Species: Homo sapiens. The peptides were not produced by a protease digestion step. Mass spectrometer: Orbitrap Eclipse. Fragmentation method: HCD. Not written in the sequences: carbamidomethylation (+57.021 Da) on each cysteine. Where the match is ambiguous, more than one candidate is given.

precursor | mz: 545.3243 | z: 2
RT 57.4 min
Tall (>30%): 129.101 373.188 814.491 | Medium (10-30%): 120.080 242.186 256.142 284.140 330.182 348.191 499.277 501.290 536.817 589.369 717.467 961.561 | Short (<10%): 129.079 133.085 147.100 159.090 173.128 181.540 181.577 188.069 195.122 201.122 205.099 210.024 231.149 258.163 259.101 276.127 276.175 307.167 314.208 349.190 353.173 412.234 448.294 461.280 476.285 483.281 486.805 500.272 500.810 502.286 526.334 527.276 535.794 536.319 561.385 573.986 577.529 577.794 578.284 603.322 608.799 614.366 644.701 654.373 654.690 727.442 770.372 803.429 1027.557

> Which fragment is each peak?
y3 +PWA (373.188), y4 +K (501.290), y5 +L (614.366), y6 +L (727.442), y7 +S (814.491), y8 +F (961.561), b2 +KF (276.175), b4 +SL (476.285), b5 +L (589.369), b6 +K (717.467), b8 2+ +PW (500.810), b2-H2O (258.163), a4 (448.294), precursor-H2O 2+ (536.319), precursor-NH3 2+ (536.817), internal-SLL (314.208), internal-FSL-H2O (330.182), internal-FSL (348.191), internal-KPW (412.234), internal-FSLL (461.280), immonium F (120.080), immonium W (159.090)

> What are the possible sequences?
KFSLLKPWA (very strong, 99%)

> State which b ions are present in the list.
b2, b4, b5, b6 and b8.

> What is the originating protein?
Extracellular glycoprotein lacritin (LACRT, Q9GZZ8), residues 130 to 138.